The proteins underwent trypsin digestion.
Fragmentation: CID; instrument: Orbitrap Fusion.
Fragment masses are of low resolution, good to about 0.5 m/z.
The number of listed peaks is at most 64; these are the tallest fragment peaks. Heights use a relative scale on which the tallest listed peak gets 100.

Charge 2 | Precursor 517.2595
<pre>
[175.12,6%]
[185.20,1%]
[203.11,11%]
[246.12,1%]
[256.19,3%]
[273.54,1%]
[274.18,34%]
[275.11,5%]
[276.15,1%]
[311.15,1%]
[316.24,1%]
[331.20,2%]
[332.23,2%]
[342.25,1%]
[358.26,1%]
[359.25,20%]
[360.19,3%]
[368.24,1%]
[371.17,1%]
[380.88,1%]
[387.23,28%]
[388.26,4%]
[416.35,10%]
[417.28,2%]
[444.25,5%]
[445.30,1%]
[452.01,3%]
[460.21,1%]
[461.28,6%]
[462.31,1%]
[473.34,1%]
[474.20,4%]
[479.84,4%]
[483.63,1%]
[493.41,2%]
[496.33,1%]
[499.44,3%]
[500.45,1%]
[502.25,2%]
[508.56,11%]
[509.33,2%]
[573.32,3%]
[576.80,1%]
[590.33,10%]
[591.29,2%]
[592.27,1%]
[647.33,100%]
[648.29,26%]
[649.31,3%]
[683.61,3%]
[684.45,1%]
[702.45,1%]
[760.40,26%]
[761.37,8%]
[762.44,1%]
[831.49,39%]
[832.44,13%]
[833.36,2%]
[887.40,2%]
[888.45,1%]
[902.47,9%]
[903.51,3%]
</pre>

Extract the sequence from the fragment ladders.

The neutral mass is 1032.504 Da for the 2+ precursor at m/z 517.2595.

y ions in order from the C-terminus, measured from water plus a proton (19.018):
y 332.23: +313.21 = a gap, not read here
y 461.28: +129.05 = E
y 590.33: +129.05 = E
y 647.33: +57.00 = G
y 760.40: +113.07 = L/I
y 831.49: +71.09 = A
y 902.47: +70.98 = A
Whole peptide (MH+) minus the last y ion: 131.04 = M

b ions read from the N-terminal end; the starting point is a proton (1.007):
b2 203.11: +202.10 = perhaps A + M, or D + S, or T + T (order unknown)
b3 274.18: +71.07 = A
b4 387.23: +113.05 = L/I
b 887.40: +500.17 = a gap, not read here
From the final b ion to the whole peptide (MH+ minus water): 128.10 = K/Q

Joining the ladders at b 887.40 and y 332.23: 185.11 = perhaps A + N, or G + K/Q (order unknown)

Putting the steps together: MAALGEE<185.11>(K/Q). This is not a full sequence. Leu and Ile weigh the same, so both are written L.

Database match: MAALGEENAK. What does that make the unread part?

185.11 = NA (calculated 185.080)
Its calculated mass is 1032.491 Da, and the precursor gives 1032.504.

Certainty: 0.99
Ions assigned:
m/z 175.12: a2
m/z 203.11: b2
m/z 256.19: b3-18
m/z 274.18: b3
m/z 332.23: y3
m/z 359.25: a4
m/z 387.23: b4
m/z 388.26: b4 isotope
m/z 416.35: y8^2+
m/z 452.01: y9^2+
m/z 461.28: y4
m/z 462.31: y4 isotope
m/z 508.56: prec-18^2+
m/z 590.33: y5
m/z 591.29: y5 isotope
m/z 647.33: y6
m/z 648.29: y6 isotope
m/z 760.40: y7
m/z 761.37: y7 isotope
m/z 831.49: y8
m/z 832.44: y8 isotope
m/z 887.40: b9
m/z 888.45: b9 isotope
m/z 902.47: y9
m/z 903.51: y9 isotope